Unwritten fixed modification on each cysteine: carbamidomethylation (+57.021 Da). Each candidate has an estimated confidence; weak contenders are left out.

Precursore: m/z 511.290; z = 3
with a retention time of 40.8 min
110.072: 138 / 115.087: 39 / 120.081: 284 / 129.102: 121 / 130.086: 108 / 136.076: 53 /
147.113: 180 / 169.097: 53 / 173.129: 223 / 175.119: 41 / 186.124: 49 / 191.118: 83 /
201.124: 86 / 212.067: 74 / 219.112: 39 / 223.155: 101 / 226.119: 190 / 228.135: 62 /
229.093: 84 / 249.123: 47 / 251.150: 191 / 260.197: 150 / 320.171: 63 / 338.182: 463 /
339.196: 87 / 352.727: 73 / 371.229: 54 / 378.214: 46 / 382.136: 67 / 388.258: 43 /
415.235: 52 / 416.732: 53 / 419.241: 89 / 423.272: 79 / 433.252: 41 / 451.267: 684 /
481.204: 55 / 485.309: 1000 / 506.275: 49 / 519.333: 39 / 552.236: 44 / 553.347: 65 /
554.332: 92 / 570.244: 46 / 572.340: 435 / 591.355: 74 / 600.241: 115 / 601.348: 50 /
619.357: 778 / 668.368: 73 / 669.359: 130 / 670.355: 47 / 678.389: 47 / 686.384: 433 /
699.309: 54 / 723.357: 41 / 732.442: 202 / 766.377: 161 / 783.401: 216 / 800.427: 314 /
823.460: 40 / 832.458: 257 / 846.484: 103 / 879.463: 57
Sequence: TVHIPALNNSPQLK
How sure: firm
Not ruled out: none close
Modified residues: none
Chemical formula: C68H114N20O20
Calculated monoisotopic mass: 1530.8518 Da
Intensity explained: 76%
Bonds covered: 11 of 13
Measured neutral mass: 1530.848 Da
What each peak is:
485.309 y4
619.357 b6
451.267 b4
338.182 b3
572.340 y5
686.384 y6
800.427 y7
173.129 a2
783.401 y7-NH3
732.442 b7
251.150 internal-HI
226.119 internal-PQ
147.113 y1
260.197 y2
110.072 imm H
669.359 y6-NH3
129.102 y1-H2O
130.086 y1-NH3
846.484 b8
223.155 internal-HI-CO
554.332 y5-H2O
419.241 internal-HIPA
201.124 b2
229.093 internal-NN
423.272 a4
668.368 y6-H2O
320.171 b3-H2O
228.135 internal-LN
371.229 y3-NH3
169.097 internal-PA
415.235 b8-NH3(2+)
601.348 b6-H2O
388.258 y3
433.252 b4-H2O

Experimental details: Biological source: Homo sapiens. Fragmentation was carried out by HCD.